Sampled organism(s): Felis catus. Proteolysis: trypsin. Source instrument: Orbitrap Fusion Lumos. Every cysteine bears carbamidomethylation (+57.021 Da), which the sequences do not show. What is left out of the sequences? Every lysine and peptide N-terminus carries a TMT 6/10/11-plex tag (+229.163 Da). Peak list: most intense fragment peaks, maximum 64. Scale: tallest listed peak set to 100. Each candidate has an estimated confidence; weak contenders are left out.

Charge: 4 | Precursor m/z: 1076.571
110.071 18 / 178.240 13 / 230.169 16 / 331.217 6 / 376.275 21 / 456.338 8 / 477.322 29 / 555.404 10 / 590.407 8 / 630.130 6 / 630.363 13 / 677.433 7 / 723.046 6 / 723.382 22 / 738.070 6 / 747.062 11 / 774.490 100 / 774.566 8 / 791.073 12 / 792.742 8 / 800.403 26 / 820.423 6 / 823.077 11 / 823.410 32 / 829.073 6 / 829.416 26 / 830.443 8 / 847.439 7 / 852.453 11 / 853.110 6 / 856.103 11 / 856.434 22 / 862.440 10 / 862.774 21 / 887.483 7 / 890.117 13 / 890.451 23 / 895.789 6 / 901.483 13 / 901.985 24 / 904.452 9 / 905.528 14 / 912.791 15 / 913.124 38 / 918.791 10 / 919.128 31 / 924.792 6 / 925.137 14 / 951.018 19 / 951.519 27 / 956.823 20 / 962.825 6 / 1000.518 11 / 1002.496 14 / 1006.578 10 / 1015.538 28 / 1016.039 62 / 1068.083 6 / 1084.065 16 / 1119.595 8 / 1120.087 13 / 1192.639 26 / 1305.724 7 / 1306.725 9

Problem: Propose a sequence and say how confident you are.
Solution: TLADAEGDVFRGLQVVEHACSVTSLLLGETMPSITK
Match confidence: high

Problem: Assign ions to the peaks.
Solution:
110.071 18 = imm H / 178.240 13 = ? / 230.169 16 = tag ion / 331.217 6 = b1 / 376.275 21 = y1 / 456.338 8 = ? / 477.322 29 = y2 / 555.404 10 = ? / 590.407 8 = y3 / 630.130 6 = ? / 630.363 13 = b4 / 677.433 7 = y4 / 723.046 6 = b18^3 / 723.382 22 = ? / 738.070 6 = ? / 747.062 11 = ? / 774.490 100 = y5 / 774.566 8 = ? / 791.073 12 = ? / 792.742 8 = ? / 800.403 26 = ? / 820.423 6 = ? / 823.077 11 = ? / 823.410 32 = ? / 829.073 6 = b21^3 / 829.416 26 = ? / 830.443 8 = b6 / 847.439 7 = ? / 852.453 11 = ? / 853.110 6 = ? / 856.103 11 = ? / 856.434 22 = ? / 862.440 10 = ? / 862.774 21 = ? / 887.483 7 = ? / 890.117 13 = ? / 890.451 23 = ? / 895.789 6 = b23^3 / 901.483 13 = b15^2 / 901.985 24 = b15^2 M+1 / 904.452 9 = ? / 905.528 14 = y6 / 912.791 15 = ? / 913.124 38 = ? / 918.791 10 = ? / 919.128 31 = ? / 924.792 6 = b24^3 / 925.137 14 = ? / 951.018 19 = b16^2 / 951.519 27 = b16^2 M+1 / 956.823 20 = ? / 962.825 6 = ? / 1000.518 11 = ? / 1002.496 14 = b8 / 1006.578 10 = y7 / 1015.538 28 = b17^2 / 1016.039 62 = b17^2 M+1 / 1068.083 6 = ? / 1084.065 16 = b18^2 / 1119.595 8 = b19^2 / 1120.087 13 = b19^2 M+1 / 1192.639 26 = y9 / 1305.724 7 = y10 / 1306.725 9 = y10 M+1

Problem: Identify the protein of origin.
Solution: methylmalonate-semialdehyde dehydrogenase (CoA acylating) (ALDH6A1, A0ABI8AAA9), residues 165 to 200.

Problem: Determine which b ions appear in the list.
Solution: b1, b4, b6, b8, b15, b16, b17, b18, b19, b21, b23 and b24.

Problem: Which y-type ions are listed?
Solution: y1, y2, y3, y4, y5, y6, y7, y9 and y10.

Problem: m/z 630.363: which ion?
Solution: The ion observed at m/z 630.363 is b4. It represents the first 4 residues (TLAD), charge 1+.